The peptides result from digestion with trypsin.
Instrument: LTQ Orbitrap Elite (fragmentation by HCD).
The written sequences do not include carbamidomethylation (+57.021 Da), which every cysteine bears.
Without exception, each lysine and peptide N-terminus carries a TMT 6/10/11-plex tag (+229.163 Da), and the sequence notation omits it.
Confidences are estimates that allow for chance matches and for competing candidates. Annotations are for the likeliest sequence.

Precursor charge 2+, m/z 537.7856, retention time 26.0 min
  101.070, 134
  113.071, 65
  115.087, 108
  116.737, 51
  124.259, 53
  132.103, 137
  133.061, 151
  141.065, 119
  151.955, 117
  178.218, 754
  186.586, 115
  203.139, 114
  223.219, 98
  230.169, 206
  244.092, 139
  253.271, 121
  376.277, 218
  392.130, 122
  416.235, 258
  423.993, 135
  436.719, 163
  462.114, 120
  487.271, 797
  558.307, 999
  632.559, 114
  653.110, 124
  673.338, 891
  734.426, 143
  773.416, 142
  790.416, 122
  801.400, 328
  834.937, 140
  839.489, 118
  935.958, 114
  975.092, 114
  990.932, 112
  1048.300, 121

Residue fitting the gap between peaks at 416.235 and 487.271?
The residue matching the gap of 71.036 is alanine (A), residue mass 71.037.

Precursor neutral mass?
The m/z less the proton mass (1.00728), all multiplied by 2, is 1073.557 Da.

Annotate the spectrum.
132.103 y1 +L, 203.139 y2 +A, 416.235 b2 +AD, 487.271 b3 +A, 558.307 b4 +A, 673.338 b5 +D, 801.400 b6 +Q, 244.092 internal DQ, 101.070 immonium Q, 230.169 whole tag

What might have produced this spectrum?
ADAADQAAL - very strong, 99%

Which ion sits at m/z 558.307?
The signal at m/z 558.307 corresponds to b4, namely the first 4 residues (ADAA), charge 1+.